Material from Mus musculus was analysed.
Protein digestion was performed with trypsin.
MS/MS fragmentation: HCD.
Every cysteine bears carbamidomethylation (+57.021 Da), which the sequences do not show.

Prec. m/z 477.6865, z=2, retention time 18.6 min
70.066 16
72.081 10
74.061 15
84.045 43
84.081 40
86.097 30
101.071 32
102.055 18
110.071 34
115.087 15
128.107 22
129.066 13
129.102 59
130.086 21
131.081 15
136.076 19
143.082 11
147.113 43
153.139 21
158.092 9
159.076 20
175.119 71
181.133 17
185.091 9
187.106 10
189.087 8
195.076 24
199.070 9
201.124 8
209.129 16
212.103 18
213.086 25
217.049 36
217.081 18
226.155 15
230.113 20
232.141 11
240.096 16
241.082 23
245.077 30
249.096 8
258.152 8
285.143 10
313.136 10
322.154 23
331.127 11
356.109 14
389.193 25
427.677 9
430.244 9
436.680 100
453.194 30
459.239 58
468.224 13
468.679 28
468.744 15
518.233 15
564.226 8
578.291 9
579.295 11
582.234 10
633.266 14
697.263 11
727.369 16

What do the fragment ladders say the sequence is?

Precursor neutral mass is 953.358 Da (m/z 477.6865, charge state 2+).

y ions, from the C-terminus, starting at water plus a proton (19.018):
y1 175.119: +156.101 = R
y2 322.154: +147.035 = M(+15.99)
y3 453.194: +131.040 = M
y4 582.234: +129.040 = E
y5 697.263: +115.029 = D
From the final y ion to the whole peptide (MH+): 257.10 = perhaps A + W, or C(+57.02) + P, or E + Q (order unknown)

The steps fix {257.10}DEMM(ox)R, where a mass stands for residues that they leave open.

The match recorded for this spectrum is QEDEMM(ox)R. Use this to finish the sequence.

Gap 257.10 -> QE (257.101)
Peptide mass: 953.358 Da (calculated).

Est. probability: 90%
Other candidates: QEDEM(ox)MR (confidence 10%)
Fragment ions for the first candidate:
y1: 175.119
imm(E-H2O): 84.045
a1: 101.071
y3: 453.194
p-H2O 2+: 468.679
y3-CH4SO: 389.193
y2: 322.154
b2-NH3: 241.082
a2: 230.113
imm(E): 102.055
b2-H2O: 240.096
b3-NH3: 356.109
y5-CH4SO: 633.266
y5: 697.263
y4: 582.234
y1-NH3: 158.092
y4-H2O: 564.226